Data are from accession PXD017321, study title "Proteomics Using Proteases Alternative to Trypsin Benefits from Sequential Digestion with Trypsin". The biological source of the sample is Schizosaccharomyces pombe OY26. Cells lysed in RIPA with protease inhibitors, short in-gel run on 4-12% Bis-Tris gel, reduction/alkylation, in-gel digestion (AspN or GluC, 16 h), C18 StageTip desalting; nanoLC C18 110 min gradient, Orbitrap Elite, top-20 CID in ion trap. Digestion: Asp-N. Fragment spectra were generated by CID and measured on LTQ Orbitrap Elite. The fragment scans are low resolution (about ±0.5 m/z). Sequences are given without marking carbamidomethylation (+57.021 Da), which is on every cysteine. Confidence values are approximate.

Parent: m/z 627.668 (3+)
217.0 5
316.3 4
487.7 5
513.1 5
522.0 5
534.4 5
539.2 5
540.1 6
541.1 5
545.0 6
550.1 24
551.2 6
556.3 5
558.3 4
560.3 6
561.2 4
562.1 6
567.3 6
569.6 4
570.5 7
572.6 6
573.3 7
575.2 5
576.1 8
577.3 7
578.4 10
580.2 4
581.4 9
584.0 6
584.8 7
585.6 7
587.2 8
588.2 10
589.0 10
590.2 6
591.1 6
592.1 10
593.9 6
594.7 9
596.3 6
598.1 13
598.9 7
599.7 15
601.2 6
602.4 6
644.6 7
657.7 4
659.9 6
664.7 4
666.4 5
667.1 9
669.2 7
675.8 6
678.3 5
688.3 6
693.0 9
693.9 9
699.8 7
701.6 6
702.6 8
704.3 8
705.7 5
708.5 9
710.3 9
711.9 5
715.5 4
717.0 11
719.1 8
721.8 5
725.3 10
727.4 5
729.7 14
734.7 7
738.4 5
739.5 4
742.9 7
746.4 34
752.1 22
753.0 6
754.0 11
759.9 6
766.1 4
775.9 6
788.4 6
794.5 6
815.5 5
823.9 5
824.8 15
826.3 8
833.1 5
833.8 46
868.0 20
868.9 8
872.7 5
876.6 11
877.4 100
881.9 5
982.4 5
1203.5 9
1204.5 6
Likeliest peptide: KSYSQAPARTLKPFASE
How sure: 99%
Modified residues: none | Elemental formula: C84H133N23O26 | Calculated monoisotopic mass: 1879.9792 Da | Intensity explained: 25% | Bond coverage: 5 of 16 | Source protein: Putative D-3-phosphoglycerate dehydrogenase (SPCC364.07, P87228) | Location: 38-54 | Taxon: Schizosaccharomyces pombe | Cleavage: one end was not made by the enzyme | Residues the ladder does not order: Q5-L11, K12-E17
Fragment matches:
y6	678.3
y13^2	708.5
y14^2 +S	752.1
y15^2 +Y	833.8
y16^2 +S	877.4
b11	1203.5
b16^2 or y16-H2O^2	868.0
b11 iso1	1204.5